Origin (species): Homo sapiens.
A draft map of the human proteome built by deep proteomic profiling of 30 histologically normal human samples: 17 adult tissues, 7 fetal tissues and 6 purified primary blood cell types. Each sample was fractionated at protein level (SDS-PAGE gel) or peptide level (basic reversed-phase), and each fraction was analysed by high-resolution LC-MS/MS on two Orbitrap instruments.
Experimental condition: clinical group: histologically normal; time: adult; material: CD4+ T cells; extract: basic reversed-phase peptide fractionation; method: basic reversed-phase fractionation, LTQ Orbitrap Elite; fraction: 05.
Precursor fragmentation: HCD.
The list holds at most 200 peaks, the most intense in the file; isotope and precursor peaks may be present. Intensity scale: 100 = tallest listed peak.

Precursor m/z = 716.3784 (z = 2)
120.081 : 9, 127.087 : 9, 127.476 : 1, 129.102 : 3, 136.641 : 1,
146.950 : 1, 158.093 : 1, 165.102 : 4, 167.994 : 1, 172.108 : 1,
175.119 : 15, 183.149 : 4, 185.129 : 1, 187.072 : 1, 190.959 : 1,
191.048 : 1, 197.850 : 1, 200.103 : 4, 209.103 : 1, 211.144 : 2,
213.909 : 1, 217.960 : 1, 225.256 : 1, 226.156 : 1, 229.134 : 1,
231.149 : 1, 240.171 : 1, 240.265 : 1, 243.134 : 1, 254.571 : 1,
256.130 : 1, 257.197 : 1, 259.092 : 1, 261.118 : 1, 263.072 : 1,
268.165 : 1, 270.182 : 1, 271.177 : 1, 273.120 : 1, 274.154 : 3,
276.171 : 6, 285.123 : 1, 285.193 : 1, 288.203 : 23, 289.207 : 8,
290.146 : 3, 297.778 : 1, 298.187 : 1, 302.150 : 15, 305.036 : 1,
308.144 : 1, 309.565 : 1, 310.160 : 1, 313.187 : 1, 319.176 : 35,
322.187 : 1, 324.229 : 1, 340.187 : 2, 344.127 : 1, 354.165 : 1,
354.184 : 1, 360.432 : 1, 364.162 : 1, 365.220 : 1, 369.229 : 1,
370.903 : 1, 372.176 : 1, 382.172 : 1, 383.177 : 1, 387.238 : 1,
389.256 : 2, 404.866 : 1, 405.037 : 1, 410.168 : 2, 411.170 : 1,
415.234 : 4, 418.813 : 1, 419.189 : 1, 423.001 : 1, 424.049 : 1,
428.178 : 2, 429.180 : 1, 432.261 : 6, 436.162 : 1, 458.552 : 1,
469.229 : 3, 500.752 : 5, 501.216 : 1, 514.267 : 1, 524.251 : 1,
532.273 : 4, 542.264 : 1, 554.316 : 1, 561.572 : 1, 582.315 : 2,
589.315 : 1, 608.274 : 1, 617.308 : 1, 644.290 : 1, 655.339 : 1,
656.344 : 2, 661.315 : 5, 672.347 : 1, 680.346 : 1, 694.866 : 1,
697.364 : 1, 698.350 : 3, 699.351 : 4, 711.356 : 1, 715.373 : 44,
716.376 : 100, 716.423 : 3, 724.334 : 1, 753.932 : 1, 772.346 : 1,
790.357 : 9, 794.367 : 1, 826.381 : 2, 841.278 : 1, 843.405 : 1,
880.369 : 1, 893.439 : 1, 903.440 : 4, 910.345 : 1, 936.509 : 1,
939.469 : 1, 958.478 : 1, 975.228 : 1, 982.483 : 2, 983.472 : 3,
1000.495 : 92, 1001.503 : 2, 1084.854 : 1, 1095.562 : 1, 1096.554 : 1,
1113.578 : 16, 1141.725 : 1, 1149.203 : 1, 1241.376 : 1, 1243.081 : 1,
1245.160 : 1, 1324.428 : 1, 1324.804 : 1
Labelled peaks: 120.081 [imm F], 158.093 [y1-NH3], 175.119 [y1], 183.149 [int(IP-CO)], 211.144 [int(IP)], 243.134 [int(IE)], 259.092 [int(EE)], 273.120 [y2-NH3], 290.146 [y2], 302.150 [b2-NH3], 313.187 [b5-NH3^2+], 319.176 [b2], 324.229 [int(IPI)], 340.187 [int(PIE)], 354.165 [int(IEE-H2O)], 372.176 [int(IEE)], 415.234 [b3-NH3], 419.189 [y3], 432.261 [b3], 469.229 [int(PIEE)], 500.752 [y8^2+], 501.216 [int(EELE)], 514.267 [y4-H2O], 532.273 [y4], 582.315 [int(PIEEL)], 644.290 [y5-NH3], 661.315 [y5], 711.356 [int(PIEELE)], 716.376 [precursor^2+], 772.346 [y6-H2O], 790.357 [y6], 903.440 [y7], 982.483 [y8-H2O], 983.472 [y8-NH3], 1000.495 [y8], 1001.503 [y8 M+1], 1095.562 [y9-H2O], 1096.554 [y9-NH3], 1113.578 [y9]
Peptide matches:
#1 [+43.0058]-FKIPIEELEDR - 0.99
Calculated mass: 1430.7405 Da; Precursor error: +1.2 ppm; Matched intensity: 67%; Cleavages seen: 9 of 10; Protein: T-cell surface glycoprotein CD3 delta chain (CD3D, P04234); Location: 22-32; Species: Homo sapiens; Neutral mass: 1430.742 Da; Order taken from the database: F1-K2